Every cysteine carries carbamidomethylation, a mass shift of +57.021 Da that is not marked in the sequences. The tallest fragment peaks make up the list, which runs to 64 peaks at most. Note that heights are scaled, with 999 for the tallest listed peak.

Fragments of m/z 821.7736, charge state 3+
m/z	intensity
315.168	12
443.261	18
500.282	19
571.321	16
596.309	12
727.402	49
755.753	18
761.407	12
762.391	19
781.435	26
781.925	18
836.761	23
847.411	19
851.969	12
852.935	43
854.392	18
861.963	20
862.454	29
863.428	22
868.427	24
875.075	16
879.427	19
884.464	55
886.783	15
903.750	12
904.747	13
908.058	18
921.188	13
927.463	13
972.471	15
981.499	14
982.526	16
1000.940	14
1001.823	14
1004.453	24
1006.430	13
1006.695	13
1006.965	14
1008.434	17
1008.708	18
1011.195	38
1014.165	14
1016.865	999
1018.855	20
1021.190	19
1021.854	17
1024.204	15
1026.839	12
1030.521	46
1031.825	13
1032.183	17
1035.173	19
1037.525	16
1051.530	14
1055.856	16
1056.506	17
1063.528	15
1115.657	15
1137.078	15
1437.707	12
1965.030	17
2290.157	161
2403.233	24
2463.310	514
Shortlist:
* TVNPDEVLLVIDATVGQQAGPQAK: 0.90
Molecular formula: C107H179N29O37
Cleavages seen: 6 of 23
Protein: Signal recognition particle 54 kDa protein (srp54, A0A1N5SUV2)
Residues: 205-228
Taxon: Cuniculiplasma divulgatum
Neutral mass: 2462.299 Da
What each peak is:
ion	m/z
b3	315.168
y4	443.261
y5	500.282
y6	571.321
b8	868.427
y9	884.464
prec	2463.310

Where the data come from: Taxon: Cuniculiplasma divulgatum. The study asks how the acidophilic archaeon Cuniculiplasma divulgatum responds to a short cold shock. Triplicate exponential cultures grown at 37 °C were split; one half was placed at 0 °C for 3 h while the other half stayed at 37 °C, and intracellular proteomes were compared by label-free quantification. Sample conditions: strain: S5 (JCM 30642T); material: cells; medium: modified DSMZ medium 88. Enzymatic digestion was performed using trypsin.